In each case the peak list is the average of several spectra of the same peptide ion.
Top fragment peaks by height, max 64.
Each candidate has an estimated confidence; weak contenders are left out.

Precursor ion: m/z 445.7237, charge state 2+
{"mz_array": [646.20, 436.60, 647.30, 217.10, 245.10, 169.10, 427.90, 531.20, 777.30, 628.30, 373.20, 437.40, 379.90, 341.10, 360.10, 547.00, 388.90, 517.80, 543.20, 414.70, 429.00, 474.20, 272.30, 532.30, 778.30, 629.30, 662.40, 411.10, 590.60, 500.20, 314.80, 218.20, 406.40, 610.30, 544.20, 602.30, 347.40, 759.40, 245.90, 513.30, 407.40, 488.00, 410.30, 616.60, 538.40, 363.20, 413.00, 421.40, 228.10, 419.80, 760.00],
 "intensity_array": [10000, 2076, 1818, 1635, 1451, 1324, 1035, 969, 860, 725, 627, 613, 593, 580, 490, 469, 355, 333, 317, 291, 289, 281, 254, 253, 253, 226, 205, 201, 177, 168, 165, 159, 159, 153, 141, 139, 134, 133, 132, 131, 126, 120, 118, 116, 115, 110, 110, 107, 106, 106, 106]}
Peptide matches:
1. IMDGTTPR (secure)
PTMs: none | Matched intensity: 68% | Bond coverage: 5 of 7 | Source protein: Chaperone protein DnaK (dnaK, P0A6Y8) | Species: Escherichia coli | Stretches of unproven order: T6-R8
Assignments:
mz,ion
646.20,y6
436.60,precursor-H2O²⁺
647.30,y6 isotope
217.10,a2
245.10,b2
531.20,y5
777.30,y7
628.30,y6-H2O
373.20,y3
360.10,b3
474.20,y4
532.30,y5 isotope
778.30,y7 isotope

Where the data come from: Material from Escherichia coli was analysed. Fragmented by CID. MS2 resolution: low (0.5 m/z tolerance).